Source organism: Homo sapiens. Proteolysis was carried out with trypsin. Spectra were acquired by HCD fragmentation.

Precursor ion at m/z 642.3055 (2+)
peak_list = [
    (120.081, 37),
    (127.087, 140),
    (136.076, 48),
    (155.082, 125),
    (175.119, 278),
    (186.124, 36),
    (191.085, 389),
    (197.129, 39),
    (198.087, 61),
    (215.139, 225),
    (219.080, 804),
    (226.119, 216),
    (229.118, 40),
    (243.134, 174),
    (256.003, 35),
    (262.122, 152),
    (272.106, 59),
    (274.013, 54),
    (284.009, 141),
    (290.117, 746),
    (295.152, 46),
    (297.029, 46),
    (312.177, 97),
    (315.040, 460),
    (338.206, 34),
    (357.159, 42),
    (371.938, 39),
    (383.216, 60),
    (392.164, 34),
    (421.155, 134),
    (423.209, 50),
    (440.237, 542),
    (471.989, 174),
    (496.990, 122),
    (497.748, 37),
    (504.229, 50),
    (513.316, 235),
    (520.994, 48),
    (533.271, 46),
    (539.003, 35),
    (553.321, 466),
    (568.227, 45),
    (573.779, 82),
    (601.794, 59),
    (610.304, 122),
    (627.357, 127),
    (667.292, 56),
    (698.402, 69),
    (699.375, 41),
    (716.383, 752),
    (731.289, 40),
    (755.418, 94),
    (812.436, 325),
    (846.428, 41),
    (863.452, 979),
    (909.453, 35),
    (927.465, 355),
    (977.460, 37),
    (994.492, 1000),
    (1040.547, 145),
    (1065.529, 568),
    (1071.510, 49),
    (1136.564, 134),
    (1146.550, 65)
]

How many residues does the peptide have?
Residue count: 11.

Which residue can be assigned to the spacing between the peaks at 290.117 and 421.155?
The two peaks differ by 131.038; this matches methionine (M), residue mass 131.040.

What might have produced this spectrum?
#1 M[+15.9949]AAMFYIGAHR 0.99

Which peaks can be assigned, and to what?
Imm-F at 120.08; Imm-Y at 136.08; b_2-CH4SO at 155.08; y_1 at 175.12; a_2 at 191.09; b_2 at 219.08; b_3-CH4SO at 226.12; a_3 at 262.12; b_3-H2O at 272.11; b_3 at 290.12; y_2-NH3 at 295.15; y_2 at 312.18; b_4-CH4SO at 357.16; y_3 at 383.22; b_4 at 421.16; y_4-NH3 at 423.21; y_4 at 440.24; y_8^2 at 497.75; b_5-CH4SO at 504.23; y_9^2 at 533.27; y_5 at 553.32; b_5 at 568.23; parent-CH4SO^2 at 610.30; b_6-CH4SO at 667.29; y_6 at 716.38; b_6 at 731.29; y_7-NH3 at 846.43; y_7 at 863.45; y_8-NH3 at 977.46; y_8 at 994.49; y_9 at 1065.53; y_10 at 1136.56

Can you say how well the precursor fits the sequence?
The calculated value is m/z 642.3048, and the resulting error is +1.1 ppm.

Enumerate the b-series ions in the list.
b2, b3, b4, b5 and b6.